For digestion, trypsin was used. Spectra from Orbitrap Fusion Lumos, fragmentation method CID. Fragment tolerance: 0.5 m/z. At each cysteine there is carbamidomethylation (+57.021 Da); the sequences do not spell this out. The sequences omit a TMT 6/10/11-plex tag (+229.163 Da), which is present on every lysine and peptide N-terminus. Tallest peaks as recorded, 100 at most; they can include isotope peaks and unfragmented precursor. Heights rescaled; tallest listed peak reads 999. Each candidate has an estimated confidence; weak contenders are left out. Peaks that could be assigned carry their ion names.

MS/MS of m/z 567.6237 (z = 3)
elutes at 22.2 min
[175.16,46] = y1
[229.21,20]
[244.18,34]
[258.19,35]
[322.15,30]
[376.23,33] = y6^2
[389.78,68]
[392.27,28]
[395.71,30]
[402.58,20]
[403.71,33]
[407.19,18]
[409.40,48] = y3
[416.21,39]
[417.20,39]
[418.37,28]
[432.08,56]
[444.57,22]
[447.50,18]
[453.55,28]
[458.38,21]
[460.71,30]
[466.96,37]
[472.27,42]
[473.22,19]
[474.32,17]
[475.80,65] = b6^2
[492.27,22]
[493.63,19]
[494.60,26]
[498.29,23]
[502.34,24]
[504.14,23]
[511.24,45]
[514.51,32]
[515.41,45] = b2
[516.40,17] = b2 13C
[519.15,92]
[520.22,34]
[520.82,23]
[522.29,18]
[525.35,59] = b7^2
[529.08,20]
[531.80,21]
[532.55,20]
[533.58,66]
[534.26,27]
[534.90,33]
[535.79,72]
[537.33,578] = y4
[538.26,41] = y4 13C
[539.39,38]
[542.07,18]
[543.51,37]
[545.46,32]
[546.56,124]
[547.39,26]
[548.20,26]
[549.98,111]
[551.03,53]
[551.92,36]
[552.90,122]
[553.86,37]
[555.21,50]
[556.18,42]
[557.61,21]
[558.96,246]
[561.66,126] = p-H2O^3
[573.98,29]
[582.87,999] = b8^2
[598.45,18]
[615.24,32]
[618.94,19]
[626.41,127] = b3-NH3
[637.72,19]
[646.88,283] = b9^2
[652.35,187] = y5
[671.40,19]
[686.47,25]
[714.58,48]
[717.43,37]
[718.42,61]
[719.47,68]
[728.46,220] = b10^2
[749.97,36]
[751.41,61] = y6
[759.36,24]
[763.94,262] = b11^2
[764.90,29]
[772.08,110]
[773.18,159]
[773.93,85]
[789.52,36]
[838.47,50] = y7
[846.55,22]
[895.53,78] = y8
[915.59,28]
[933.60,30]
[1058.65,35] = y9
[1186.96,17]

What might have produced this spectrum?
REQYGSVDQYAR
Probability: 0.99
Next best: n/a